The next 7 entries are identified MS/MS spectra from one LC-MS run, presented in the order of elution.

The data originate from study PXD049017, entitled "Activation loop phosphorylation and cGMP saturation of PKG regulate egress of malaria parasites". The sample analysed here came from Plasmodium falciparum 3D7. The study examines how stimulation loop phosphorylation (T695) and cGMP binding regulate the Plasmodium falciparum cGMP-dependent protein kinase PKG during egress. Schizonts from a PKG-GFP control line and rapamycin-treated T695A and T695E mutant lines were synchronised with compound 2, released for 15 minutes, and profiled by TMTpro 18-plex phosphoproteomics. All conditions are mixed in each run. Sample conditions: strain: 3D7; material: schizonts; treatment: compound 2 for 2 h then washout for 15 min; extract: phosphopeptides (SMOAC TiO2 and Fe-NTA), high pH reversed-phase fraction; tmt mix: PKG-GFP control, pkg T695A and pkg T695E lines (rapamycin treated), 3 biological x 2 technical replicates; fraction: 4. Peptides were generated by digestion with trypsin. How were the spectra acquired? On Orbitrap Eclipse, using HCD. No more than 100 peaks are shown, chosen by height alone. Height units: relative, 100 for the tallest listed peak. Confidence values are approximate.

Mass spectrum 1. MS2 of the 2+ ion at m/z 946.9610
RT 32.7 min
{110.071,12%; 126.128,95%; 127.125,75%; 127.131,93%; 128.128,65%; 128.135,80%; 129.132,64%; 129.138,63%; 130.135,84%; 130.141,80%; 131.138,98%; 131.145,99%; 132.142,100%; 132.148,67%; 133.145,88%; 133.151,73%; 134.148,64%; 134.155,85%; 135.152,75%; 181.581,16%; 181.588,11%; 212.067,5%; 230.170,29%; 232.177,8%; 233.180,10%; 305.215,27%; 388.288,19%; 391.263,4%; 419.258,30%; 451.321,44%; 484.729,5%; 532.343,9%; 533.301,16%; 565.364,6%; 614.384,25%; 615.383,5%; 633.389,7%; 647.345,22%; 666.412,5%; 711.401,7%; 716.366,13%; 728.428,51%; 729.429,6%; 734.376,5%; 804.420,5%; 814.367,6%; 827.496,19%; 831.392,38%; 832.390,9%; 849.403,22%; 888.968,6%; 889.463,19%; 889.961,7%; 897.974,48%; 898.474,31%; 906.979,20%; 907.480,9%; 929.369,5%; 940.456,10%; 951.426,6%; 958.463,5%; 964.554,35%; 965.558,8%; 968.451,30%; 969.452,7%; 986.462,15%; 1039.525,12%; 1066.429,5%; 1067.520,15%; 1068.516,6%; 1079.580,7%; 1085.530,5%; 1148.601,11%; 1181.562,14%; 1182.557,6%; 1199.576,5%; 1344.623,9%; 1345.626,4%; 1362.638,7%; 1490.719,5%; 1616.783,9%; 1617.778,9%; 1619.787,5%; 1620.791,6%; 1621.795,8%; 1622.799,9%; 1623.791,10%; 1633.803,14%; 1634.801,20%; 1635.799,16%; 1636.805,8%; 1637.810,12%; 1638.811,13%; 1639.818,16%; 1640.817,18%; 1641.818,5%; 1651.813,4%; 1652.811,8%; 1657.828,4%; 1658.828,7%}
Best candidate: [TMTpro]-NNNS[Phospho]DHVNYK[TMTpro] - secure
Interpreted peaks: y1 = 451.32, y2 = 614.38, y3 = 728.43, y4 = 827.50, y5 = 964.55, y6 = 1079.58, b1 = 419.26, b2 = 533.30, b3 = 647.35, b5 = 929.37, b6 = 1066.43, y3-NH3 = 711.40, y7-H3PO4 = 1148.60, b4-H3PO4 = 716.37, b5-H3PO4 = 831.39, b6-H3PO4 = 968.45, b6-H3PO4^2+ = 484.73, b7-H3PO4 = 1067.52, b8-H3PO4 = 1181.56, b9-H3PO4 = 1344.62, a1 = 391.26, parent-H3PO4^2+ = 897.97, immonium H = 110.07, whole tag = 305.22, reporter ion = 126.13, reporter ion = 127.13, reporter ion = 127.13, reporter ion = 128.13, reporter ion = 128.14, reporter ion = 129.13, reporter ion = 129.14, reporter ion = 130.14, reporter ion = 130.14, reporter ion = 131.14, reporter ion = 131.15, reporter ion = 132.14, reporter ion = 132.15, reporter ion = 133.15, reporter ion = 133.15, reporter ion = 134.15, reporter ion = 134.16, reporter ion = 135.15, y2 M+1 = 615.38, y3 M+1 = 729.43, b5-H3PO4 M+1 = 832.39, parent-H3PO4^2+ M+1 = 898.47, y5 M+1 = 965.56, b6-H3PO4 M+1 = 969.45, b7-H3PO4 M+1 = 1068.52, b8-H3PO4 M+1 = 1182.56, b9-H3PO4 M+1 = 1345.63

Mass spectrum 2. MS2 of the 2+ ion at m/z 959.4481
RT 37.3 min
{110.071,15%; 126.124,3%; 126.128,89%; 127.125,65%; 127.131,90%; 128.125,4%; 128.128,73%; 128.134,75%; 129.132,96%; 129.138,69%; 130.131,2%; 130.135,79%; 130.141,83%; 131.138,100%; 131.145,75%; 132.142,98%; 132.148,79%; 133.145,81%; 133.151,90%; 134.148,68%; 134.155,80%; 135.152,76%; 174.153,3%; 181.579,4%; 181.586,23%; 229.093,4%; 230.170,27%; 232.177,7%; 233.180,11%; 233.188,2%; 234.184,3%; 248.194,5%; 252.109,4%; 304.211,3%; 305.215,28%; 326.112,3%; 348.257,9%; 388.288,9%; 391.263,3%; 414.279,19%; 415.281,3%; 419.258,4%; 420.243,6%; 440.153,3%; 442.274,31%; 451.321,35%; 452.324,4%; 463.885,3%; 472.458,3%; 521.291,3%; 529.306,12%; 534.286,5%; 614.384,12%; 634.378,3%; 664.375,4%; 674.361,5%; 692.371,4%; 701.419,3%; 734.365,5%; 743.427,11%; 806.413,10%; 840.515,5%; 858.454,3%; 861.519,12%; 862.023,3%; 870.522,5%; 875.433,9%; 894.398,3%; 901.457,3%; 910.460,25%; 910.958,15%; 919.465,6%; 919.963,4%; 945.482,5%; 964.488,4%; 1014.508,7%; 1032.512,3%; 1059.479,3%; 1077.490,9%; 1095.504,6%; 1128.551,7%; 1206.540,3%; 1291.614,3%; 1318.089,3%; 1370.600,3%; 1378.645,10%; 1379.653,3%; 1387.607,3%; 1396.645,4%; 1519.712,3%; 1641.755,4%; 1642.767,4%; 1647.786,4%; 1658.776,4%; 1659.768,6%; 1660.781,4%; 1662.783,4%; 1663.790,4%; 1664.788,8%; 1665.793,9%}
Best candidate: [TMTpro]-HSYNS[Phospho]SDEYK[TMTpro] - probable; [TMTpro]-HSYNSS[Phospho]DEYK[TMTpro] - outside chance
Localization is not certain.
Interpreted peaks, assuming the first: y1 = 451.32, y2 = 614.38, y3 = 743.43, y4 = 858.45, y5 = 945.48, b1 = 442.27, b2 = 529.31, b3 = 692.37, b4 = 806.41, y6-H3PO4 = 1014.51, y7-H3PO4 = 1128.55, y8-H3PO4 = 1291.61, y9-H3PO4 = 1378.65, b3-H2O = 674.36, b5-H3PO4 = 875.43, b7-H3PO4 = 1077.49, b8-H3PO4 = 1206.54, a1 = 414.28, a3 = 664.38, parent-H3PO4^2+ = 910.46, immonium H = 110.07, whole tag = 305.22, reporter ion = 126.12, reporter ion = 126.13, reporter ion = 127.13, reporter ion = 127.13, reporter ion = 128.13, reporter ion = 128.13, reporter ion = 128.13, reporter ion = 129.13, reporter ion = 129.14, reporter ion = 130.13, reporter ion = 130.14, reporter ion = 130.14, reporter ion = 131.14, reporter ion = 131.15, reporter ion = 132.14, reporter ion = 132.15, reporter ion = 133.15, reporter ion = 133.15, reporter ion = 134.15, reporter ion = 134.16, reporter ion = 135.15, a1 M+1 = 415.28, y1 M+1 = 452.32, parent-H3PO4^2+ M+1 = 910.96, y9-H3PO4 M+1 = 1379.65

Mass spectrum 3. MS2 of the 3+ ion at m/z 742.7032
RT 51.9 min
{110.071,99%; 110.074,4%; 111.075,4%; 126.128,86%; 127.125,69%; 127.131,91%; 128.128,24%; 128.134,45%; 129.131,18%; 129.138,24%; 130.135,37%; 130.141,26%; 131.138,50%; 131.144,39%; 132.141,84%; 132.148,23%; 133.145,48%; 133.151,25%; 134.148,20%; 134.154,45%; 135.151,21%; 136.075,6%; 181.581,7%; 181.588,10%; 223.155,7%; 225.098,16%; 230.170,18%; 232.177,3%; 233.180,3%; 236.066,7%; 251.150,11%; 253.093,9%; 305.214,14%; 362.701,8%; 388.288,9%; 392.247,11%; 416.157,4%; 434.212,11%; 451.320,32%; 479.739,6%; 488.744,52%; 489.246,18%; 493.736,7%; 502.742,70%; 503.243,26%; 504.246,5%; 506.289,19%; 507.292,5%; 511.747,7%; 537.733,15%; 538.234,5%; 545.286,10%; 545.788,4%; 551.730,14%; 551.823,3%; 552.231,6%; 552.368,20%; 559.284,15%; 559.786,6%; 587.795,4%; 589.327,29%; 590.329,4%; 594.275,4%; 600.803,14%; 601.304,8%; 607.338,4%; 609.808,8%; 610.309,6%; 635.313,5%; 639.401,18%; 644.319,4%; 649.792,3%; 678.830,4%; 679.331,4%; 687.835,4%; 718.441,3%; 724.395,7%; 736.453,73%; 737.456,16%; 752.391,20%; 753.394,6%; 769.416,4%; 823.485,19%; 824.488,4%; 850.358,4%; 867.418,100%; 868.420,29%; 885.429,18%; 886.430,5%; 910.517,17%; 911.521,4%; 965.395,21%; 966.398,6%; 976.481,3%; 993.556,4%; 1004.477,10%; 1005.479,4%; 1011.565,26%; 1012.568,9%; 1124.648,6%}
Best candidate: [TMTpro]-SNT[Phospho]YDHLTSSPSTK[TMTpro] - secure
Interpreted peaks: y1 = 451.32, y2 = 552.37, y3 = 639.40, y4 = 736.45, y5 = 823.49, y6 = 910.52, y7 = 1011.57, y8 = 1124.65, b1 = 392.25, b2 = 506.29, b5 = 965.40, b6^2+ = 551.73, y4-H2O = 718.44, y7-H2O = 993.56, b3-H3PO4 = 589.33, b4-H3PO4 = 752.39, b5-H3PO4 = 867.42, b6-H3PO4 = 1004.48, b6-H3PO4^2+ = 502.74, b7-H3PO4^2+ = 559.28, b8-H3PO4^2+ = 609.81, b8-H2O^2+ = 649.79, int HL-CO = 223.16, int DH-CO = 225.10, int HL = 251.15, int DH = 253.09, int YDH = 416.16, immonium H = 110.07, immonium Y = 136.08, whole tag = 305.21, reporter ion = 126.13, reporter ion = 127.13, reporter ion = 127.13, reporter ion = 128.13, reporter ion = 128.13, reporter ion = 129.13, reporter ion = 129.14, reporter ion = 130.14, reporter ion = 130.14, reporter ion = 131.14, reporter ion = 131.14, reporter ion = 132.14, reporter ion = 132.15, reporter ion = 133.15, reporter ion = 133.15, reporter ion = 134.15, reporter ion = 134.15, reporter ion = 135.15, immonium H M+1 = 111.08, b6-H3PO4^2+ M+1 = 503.24, b2 M+1 = 507.29, b6^2+ M+1 = 552.23, b7-H3PO4^2+ M+1 = 559.79, b3-H3PO4 M+1 = 590.33, b8-H3PO4^2+ M+1 = 610.31, y4 M+1 = 737.46, b4-H3PO4 M+1 = 753.39, y5 M+1 = 824.49, b5-H3PO4 M+1 = 868.42, y6 M+1 = 911.52, b5 M+1 = 966.40, b6-H3PO4 M+1 = 1005.48, y7 M+1 = 1012.57

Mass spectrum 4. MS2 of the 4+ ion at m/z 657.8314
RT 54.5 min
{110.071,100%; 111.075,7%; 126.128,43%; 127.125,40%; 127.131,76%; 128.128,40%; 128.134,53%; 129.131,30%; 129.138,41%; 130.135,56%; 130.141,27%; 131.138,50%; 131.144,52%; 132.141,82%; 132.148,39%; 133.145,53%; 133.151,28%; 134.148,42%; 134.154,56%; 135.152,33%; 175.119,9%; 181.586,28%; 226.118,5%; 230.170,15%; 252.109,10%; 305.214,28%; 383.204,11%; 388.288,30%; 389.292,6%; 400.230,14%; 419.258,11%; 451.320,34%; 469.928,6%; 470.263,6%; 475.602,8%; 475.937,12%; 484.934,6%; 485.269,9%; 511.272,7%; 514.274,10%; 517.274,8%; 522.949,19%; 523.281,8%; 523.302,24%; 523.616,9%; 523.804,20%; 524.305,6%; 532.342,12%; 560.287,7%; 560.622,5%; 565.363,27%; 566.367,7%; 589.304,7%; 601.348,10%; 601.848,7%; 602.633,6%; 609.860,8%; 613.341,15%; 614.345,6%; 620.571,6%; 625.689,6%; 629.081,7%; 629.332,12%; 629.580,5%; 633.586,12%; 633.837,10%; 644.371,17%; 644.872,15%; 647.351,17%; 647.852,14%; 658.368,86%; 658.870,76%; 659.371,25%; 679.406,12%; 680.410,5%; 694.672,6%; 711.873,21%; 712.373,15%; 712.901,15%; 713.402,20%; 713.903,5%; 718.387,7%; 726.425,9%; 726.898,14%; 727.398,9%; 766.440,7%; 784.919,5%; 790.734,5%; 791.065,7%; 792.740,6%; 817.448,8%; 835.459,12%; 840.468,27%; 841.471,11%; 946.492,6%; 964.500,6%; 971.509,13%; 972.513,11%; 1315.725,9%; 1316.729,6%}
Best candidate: [TMTpro]-NILREDVGNHNES[Phospho]SNNK[TMTpro] - probable; [TMTpro]-NILREDVGNHNESS[Phospho]NNK[TMTpro] - outside chance
Localization is not certain.
Interpreted peaks, assuming the first: y1 = 451.32, y2 = 565.36, y3 = 679.41, y4 = 766.44, b1 = 419.26, b2 = 532.34, b6^2+ = 523.30, b8^2+ = 601.35, b9 = 1315.73, b10^2+ = 726.90, b10^3+ = 484.93, b11^3+ = 522.95, y5-H3PO4 = 835.46, y6-H3PO4 = 964.50, b10-NH3^2+ = 718.39, immonium H = 110.07, whole tag = 305.21, reporter ion = 126.13, reporter ion = 127.13, reporter ion = 127.13, reporter ion = 128.13, reporter ion = 128.13, reporter ion = 129.13, reporter ion = 129.14, reporter ion = 130.14, reporter ion = 130.14, reporter ion = 131.14, reporter ion = 131.14, reporter ion = 132.14, reporter ion = 132.15, reporter ion = 133.15, reporter ion = 133.15, reporter ion = 134.15, reporter ion = 134.15, reporter ion = 135.15, immonium H M+1 = 111.08, b10^3+ M+1 = 485.27, b11^3+ M+1 = 523.28, b11^3+ M+2 = 523.62, b6^2+ M+1 = 523.80, b6^2+ M+2 = 524.31, y2 M+1 = 566.37, b8^2+ M+1 = 601.85, y3 M+1 = 680.41, b10^2+ M+1 = 727.40, b9 M+1 = 1316.73

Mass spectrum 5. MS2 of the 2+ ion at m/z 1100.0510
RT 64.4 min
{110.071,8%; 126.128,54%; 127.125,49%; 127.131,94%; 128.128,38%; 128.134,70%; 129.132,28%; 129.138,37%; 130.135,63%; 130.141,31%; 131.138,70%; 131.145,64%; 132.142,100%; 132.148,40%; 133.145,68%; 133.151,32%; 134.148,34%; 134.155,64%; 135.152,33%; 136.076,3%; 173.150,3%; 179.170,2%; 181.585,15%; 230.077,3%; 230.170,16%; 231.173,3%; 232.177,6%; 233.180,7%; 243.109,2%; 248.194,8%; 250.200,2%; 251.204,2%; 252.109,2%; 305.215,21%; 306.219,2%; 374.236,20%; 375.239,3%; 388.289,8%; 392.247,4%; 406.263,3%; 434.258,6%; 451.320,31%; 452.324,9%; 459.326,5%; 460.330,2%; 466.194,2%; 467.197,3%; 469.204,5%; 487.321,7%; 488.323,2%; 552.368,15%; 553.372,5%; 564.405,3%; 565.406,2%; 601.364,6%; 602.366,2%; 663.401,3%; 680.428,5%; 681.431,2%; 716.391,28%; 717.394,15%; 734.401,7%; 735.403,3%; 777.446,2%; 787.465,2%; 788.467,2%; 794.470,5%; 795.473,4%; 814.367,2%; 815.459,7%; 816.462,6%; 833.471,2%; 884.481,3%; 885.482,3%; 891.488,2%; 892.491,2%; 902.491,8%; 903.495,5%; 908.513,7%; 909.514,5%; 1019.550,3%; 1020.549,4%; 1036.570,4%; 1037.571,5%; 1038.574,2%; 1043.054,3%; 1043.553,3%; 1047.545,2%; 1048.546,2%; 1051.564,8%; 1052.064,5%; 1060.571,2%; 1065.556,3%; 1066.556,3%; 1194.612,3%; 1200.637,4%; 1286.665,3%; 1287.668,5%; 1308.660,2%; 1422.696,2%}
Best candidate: [TMTpro]-S[Phospho]LNDVSYQNNQTK[TMTpro] - secure
Interpreted peaks: y1 = 451.32, y2 = 552.37, y3 = 680.43, y4 = 794.47, y5 = 908.51, y6 = 1036.57, y8 = 1286.67, b4 = 814.37, y3-NH3 = 663.40, y4-NH3 = 777.45, y5-NH3 = 891.49, y6-NH3 = 1019.55, b2-H3PO4 = 487.32, b3-H3PO4 = 601.36, b4-H3PO4 = 716.39, b5-H3PO4 = 815.46, b6-H3PO4 = 902.49, b7-H3PO4 = 1065.56, immonium Y = 136.08, whole tag = 305.22, reporter ion = 126.13, reporter ion = 127.13, reporter ion = 127.13, reporter ion = 128.13, reporter ion = 128.13, reporter ion = 129.13, reporter ion = 129.14, reporter ion = 130.14, reporter ion = 130.14, reporter ion = 131.14, reporter ion = 131.15, reporter ion = 132.14, reporter ion = 132.15, reporter ion = 133.15, reporter ion = 133.15, reporter ion = 134.15, reporter ion = 134.16, reporter ion = 135.15, whole tag M+1 = 306.22, y1 M+1 = 452.32, b2-H3PO4 M+1 = 488.32, y2 M+1 = 553.37, b3-H3PO4 M+1 = 602.37, y3 M+1 = 681.43, b4-H3PO4 M+1 = 717.39, y4 M+1 = 795.47, b5-H3PO4 M+1 = 816.46, y5-NH3 M+1 = 892.49, b6-H3PO4 M+1 = 903.50, y5 M+1 = 909.51, b7-H3PO4 M+1 = 1066.56

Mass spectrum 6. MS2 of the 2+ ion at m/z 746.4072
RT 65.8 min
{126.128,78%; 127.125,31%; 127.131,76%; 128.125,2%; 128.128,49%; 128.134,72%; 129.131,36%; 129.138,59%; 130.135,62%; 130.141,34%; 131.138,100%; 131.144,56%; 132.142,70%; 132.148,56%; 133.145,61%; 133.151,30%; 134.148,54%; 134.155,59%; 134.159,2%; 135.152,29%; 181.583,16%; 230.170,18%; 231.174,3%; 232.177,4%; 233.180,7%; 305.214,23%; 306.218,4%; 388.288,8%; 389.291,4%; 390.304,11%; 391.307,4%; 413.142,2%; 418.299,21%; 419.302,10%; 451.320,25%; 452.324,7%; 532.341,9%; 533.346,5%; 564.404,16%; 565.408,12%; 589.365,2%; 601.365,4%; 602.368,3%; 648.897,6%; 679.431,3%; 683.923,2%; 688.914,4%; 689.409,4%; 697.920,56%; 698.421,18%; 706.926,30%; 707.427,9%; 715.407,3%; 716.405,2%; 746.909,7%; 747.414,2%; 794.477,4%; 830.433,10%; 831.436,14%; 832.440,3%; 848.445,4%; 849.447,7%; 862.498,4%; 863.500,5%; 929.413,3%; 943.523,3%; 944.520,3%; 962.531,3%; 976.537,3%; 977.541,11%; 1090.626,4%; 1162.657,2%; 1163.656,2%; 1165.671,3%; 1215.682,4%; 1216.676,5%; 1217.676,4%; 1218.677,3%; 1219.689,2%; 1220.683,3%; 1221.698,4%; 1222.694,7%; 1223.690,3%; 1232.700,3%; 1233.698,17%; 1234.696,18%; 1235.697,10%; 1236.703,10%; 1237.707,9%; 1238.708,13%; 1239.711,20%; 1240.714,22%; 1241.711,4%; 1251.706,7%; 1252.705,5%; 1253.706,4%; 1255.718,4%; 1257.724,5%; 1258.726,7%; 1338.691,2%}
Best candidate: [TMTpro]-LNS[Phospho]NDIK[TMTpro] - secure
Interpreted peaks: y1 = 451.32, y2 = 564.40, y3 = 679.43, b1 = 418.30, b2 = 532.34, y5-H3PO4 = 862.50, y6-H3PO4 = 976.54, b3-H3PO4 = 601.37, b4-H3PO4 = 715.41, b5-H3PO4 = 830.43, b6-H3PO4 = 943.52, a1 = 390.30, whole tag = 305.21, reporter ion = 126.13, reporter ion = 127.13, reporter ion = 127.13, reporter ion = 128.13, reporter ion = 128.13, reporter ion = 128.13, reporter ion = 129.13, reporter ion = 129.14, reporter ion = 130.14, reporter ion = 130.14, reporter ion = 131.14, reporter ion = 131.14, reporter ion = 132.14, reporter ion = 132.15, reporter ion = 133.15, reporter ion = 133.15, reporter ion = 134.15, reporter ion = 134.16, reporter ion = 134.16, reporter ion = 135.15, whole tag M+1 = 306.22, a1 M+1 = 391.31, b1 M+1 = 419.30, y1 M+1 = 452.32, b2 M+1 = 533.35, b4-H3PO4 M+1 = 716.41, y5-H3PO4 M+1 = 863.50, b6-H3PO4 M+1 = 944.52

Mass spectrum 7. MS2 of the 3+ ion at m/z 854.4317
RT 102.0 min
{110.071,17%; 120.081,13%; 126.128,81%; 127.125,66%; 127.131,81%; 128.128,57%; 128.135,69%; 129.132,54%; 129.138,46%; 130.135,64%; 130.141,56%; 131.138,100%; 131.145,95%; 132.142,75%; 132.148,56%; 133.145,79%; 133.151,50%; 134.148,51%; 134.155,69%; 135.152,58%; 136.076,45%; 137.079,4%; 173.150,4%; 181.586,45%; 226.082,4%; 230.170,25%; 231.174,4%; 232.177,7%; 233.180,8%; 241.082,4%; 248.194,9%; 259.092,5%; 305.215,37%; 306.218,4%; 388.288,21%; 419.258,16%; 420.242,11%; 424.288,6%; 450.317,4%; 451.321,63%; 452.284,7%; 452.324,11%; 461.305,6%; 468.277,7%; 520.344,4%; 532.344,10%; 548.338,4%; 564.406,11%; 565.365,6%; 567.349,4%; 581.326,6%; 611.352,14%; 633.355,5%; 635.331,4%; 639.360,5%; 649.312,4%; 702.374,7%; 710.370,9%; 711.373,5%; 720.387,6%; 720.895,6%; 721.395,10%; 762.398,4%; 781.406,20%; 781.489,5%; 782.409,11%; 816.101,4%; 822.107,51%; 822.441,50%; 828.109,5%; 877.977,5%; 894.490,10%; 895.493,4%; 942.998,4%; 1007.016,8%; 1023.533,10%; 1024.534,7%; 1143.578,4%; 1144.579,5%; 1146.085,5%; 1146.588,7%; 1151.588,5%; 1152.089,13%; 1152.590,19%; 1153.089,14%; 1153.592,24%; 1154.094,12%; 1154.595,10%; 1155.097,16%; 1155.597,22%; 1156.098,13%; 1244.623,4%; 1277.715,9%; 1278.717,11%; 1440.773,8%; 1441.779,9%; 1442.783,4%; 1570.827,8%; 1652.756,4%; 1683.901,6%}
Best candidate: [TMTpro]-FEEALEYGIS[Phospho]QESSRK[TMTpro] - probable
Interpreted peaks: y1 = 451.32, y4 = 781.49, b1 = 452.28, b2 = 581.33, b3 = 710.37, b4 = 781.41, b5 = 894.49, b6 = 1023.53, y9-H3PO4 = 1277.72, y9-H3PO4^2+ = 639.36, y10-H3PO4 = 1440.77, a1 = 424.29, immonium F = 120.08, immonium Y = 136.08, whole tag = 305.22, reporter ion = 126.13, reporter ion = 127.13, reporter ion = 127.13, reporter ion = 128.13, reporter ion = 128.14, reporter ion = 129.13, reporter ion = 129.14, reporter ion = 130.14, reporter ion = 130.14, reporter ion = 131.14, reporter ion = 131.15, reporter ion = 132.14, reporter ion = 132.15, reporter ion = 133.15, reporter ion = 133.15, reporter ion = 134.15, reporter ion = 134.16, reporter ion = 135.15, immonium Y M+1 = 137.08, whole tag M+1 = 306.22, y1 M+1 = 452.32, b3 M+1 = 711.37, b4 M+1 = 782.41, b5 M+1 = 895.49, b6 M+1 = 1024.53, y9-H3PO4 M+1 = 1278.72, y10-H3PO4 M+1 = 1441.78, y10-H3PO4 M+2 = 1442.78